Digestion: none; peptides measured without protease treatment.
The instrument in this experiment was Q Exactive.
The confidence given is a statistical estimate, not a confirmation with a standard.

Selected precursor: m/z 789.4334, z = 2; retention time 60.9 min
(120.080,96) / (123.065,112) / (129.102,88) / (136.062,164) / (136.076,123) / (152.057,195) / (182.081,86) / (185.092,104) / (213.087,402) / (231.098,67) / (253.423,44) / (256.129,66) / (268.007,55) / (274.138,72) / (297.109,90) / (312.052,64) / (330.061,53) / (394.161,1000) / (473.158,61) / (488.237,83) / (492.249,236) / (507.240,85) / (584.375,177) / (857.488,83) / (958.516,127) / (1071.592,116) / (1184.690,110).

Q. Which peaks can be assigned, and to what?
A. y3 at 394.161 | int PD at 213.087 | b9 at 958.516 | imm Y at 136.076 | b10 at 1071.592 | b11 at 1184.690 | int PD-CO at 185.092 | y2 at 297.109 | y1 at 182.081 | y4 at 507.240 | b5 at 488.237 | b8 at 857.488 | b3 at 274.138 | b3-H2O at 256.129

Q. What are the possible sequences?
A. SSVVDLKQTIIPDY (very strong, 99%)

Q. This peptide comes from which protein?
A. Immunoglobulin heavy constant gamma 1 (IGHG1, P01857), residues 378 to 391; the same sequence is also encoded elsewhere (other genes: 1).

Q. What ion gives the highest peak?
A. You are looking at y3 at m/z 394.161, which corresponds to the last 3 residues (PDY), charge 1+.

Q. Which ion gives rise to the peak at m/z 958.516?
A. At m/z 958.516 the ion is b9, which denotes the first 9 residues (SSVVDLKQT), charge 1+.

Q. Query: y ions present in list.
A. y1, y2, y3 and y4.